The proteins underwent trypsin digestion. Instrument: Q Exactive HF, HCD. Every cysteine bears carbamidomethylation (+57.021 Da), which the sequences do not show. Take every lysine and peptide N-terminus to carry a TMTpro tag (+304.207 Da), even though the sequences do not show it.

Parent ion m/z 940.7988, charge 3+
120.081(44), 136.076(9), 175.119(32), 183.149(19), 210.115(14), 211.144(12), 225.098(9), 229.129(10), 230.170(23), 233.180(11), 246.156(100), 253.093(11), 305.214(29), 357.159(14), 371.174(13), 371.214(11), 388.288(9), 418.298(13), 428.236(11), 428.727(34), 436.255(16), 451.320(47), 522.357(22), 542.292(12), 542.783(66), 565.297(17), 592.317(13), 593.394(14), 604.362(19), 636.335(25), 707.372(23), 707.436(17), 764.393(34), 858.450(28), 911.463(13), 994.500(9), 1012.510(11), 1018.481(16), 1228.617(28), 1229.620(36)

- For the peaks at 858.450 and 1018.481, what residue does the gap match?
  The distance between the peaks is 160.031, which fits the residue mass of cysteine (C) with carbamidomethylation, 160.031.

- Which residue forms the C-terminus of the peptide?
  Arginine (R)

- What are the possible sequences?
  MEAAGFTISGADHPICPVMLGDAR (near certain)

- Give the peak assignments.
  246.156  y(2)
120.081  F immonium
1229.620  y(11) M+1
764.393  b(5)
175.119  y(1)
305.214  intact tag
858.450  y(8)
1228.617  y(11)
636.335  b(3)
707.372  b(4)
183.149  internal PI-CO
565.297  b(2)
1018.481  y(9)
436.255  b(1)
357.159  internal CPV
911.463  b(6)
371.174  internal PIC
211.144  internal PI
1012.510  b(7)
253.093  internal DH
229.129  y(2)-NH3
994.500  b(7)-H2O
225.098  internal DH-CO

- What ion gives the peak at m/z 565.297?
  m/z 565.297 is assigned as b(2), that is, the first 2 residues (ME), charge 1+.

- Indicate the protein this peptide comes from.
  Glycine C-acetyltransferase (Gcat, A0A0G2K2Q2), residues 331 to 354.

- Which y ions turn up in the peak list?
  y1, y2, y8, y9 and y11.